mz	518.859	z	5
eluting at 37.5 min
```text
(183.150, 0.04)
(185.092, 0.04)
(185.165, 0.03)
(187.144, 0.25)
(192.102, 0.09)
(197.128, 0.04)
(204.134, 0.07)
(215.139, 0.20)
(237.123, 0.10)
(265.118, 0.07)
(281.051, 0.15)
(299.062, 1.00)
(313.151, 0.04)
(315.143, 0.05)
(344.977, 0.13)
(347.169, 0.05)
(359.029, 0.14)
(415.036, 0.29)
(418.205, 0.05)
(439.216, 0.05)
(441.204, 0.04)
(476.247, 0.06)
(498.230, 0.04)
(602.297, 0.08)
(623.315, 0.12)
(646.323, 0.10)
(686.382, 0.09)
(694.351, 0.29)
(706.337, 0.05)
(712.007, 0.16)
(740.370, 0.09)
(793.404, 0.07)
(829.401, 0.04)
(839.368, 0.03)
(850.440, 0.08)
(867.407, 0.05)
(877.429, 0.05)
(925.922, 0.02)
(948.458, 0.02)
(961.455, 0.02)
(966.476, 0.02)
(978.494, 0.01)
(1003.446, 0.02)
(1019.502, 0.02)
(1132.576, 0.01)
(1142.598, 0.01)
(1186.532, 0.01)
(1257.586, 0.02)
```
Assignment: LETLDVDTRDHYLAAHAEQQHK (confidence 90%)
Elemental formula: C111H172N34O38
Calculated mass: 2589.2572 Da
Source protein: Cyclin-T2 (Ccnt2, Q7TQK0)
Residues: 442-463
Neutral mass: 2589.259 Da
Residues whose order the peaks leave open: L1-L4, D5-D7, T8-Y12, E18-K22
Peak annotations:
| m/z | ion |
|---|---|
| 215.14 | a2 |
| 439.22 | y7 2+ |
| 602.30 | y15 3+ |
| 712.01 | y18 3+ |
| 740.37 | y6 |
| 877.43 | y7 |
| 948.46 | y8 |
| 961.46 | b17 2+ |
| 1019.50 | y9 |
| 1132.58 | y10 |

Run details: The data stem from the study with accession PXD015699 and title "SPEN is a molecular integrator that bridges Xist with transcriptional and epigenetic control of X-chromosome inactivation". Organism of origin: Mus musculus. The sample: material: nuclear extract; extract: GFP-trap immunoprecipitate. Enzyme: trypsin. The instrument in this experiment was Q Exactive HF-X; ions were fragmented by HCD.